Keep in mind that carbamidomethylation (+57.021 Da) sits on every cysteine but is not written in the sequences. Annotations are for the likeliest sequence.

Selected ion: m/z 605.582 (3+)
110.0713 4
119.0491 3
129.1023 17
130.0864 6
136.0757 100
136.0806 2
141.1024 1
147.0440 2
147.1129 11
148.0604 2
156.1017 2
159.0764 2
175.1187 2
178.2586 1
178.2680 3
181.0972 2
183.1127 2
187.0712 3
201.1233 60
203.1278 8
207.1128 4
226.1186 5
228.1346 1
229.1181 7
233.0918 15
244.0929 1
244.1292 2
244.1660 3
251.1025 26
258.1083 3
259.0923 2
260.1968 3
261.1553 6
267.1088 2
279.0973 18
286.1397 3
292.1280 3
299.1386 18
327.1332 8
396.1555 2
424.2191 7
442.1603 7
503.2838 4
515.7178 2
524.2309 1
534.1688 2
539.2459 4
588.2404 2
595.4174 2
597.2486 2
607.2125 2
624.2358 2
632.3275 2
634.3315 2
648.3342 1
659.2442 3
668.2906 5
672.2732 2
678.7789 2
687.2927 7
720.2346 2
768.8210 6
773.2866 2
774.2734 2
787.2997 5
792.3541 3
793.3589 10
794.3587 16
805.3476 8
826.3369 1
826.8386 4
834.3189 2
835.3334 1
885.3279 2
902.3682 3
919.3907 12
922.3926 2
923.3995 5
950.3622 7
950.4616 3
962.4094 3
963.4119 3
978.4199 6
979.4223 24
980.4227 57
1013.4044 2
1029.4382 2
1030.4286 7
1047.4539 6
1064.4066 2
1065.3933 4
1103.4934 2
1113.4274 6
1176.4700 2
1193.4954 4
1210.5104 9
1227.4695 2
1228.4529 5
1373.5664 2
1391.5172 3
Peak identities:
imm H 110.0713
y1-H2O 129.1023
y1-NH3 130.0864
imm Y 136.0757
y1 147.1129
y2-NH3 244.1292
a2 251.1025
y2 261.1553
internal HE 267.1088
b2 279.0973
internal YQ 292.1280
internal YY-CO 299.1386
internal YY 327.1332
y3 424.2191
b3 442.1603
y8-NH3++ 515.7178
y8++ 524.2309
y4 539.2459
y9-NH3++ 597.2486
y5 668.2906
y10-NH3++ 678.7789
y10++ 687.2927
y11++ 768.8210
y6 805.3476
y12++ 826.3369
y7-NH3 902.3682
y7 919.3907
y8-H2O 1029.4382
y8-NH3 1030.4286
y8 1047.4539
y9-NH3 1193.4954
y9 1210.5104
y10 1373.5664
b10 1391.5172
Peptide: YDYYYQNHEDYNK - confident
PTMs: none
Chemical formula: C83H103N19O28
Cleavages seen: 12 of 12
Source protein: Meiotic sister-chromatid recombination protein 3 (MSC3, Q05812)
Measured neutral mass: 1813.724 Da
Order taken from the database: none

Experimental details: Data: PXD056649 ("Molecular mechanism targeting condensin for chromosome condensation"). The sample was sourced from Saccharomyces cerevisiae. Sample conditions: material: recombinant full-length Sgo1 with condensin holo-complex; treatment: BS3 crosslinking; extract: gel band, GluC then trypsin digest. Digestion: trypsin. Data acquired on Orbitrap Fusion Lumos.